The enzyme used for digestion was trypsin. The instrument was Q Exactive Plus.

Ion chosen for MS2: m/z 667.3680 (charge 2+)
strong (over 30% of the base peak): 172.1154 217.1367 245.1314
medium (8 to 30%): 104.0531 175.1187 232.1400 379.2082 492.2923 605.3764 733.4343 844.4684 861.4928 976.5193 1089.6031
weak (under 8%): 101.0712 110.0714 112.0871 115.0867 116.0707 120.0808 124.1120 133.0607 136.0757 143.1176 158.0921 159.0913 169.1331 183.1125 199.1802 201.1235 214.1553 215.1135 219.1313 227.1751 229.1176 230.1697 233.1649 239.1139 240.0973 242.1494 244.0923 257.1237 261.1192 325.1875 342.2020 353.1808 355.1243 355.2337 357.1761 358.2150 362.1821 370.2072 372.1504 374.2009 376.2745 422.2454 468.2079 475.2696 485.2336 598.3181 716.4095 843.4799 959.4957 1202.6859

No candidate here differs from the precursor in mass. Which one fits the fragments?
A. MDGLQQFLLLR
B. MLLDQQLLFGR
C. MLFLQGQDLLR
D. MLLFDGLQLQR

Candidate B.

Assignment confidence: 99%
Assigned peaks: 101.0712 Q immonium; 104.0531 M immonium; 112.0871 R-NH3 immonium; 120.0808 F immonium; 158.0921 y1-NH3; 175.1187 y1; 199.1802 int(LL-CO); 201.1235 int(LD-CO); 214.1553 int(QL-CO); 215.1135 y2-NH3; 217.1367 a2; 227.1751 int(LL); 229.1176 int(LD); 232.1400 y2; 242.1494 int(QL); 244.0923 int(DQ); 245.1314 b2; 257.1237 int(QQ); 342.2020 int(LLD); 355.2337 int(QLL); 357.1761 int(LDQ); 358.2150 b3; 362.1821 y3-NH3; 370.2072 int(QQL); 372.1504 int(DQQ); 379.2082 y3; 475.2696 y4-NH3; 485.2336 int(LDQQ); 492.2923 y4; 605.3764 y5; 716.4095 y6-NH3; 733.4343 y6; 844.4684 y7-NH3; 861.4928 y7; 959.4957 y8-NH3; 976.5193 y8; 1089.6031 y9; 1202.6859 y10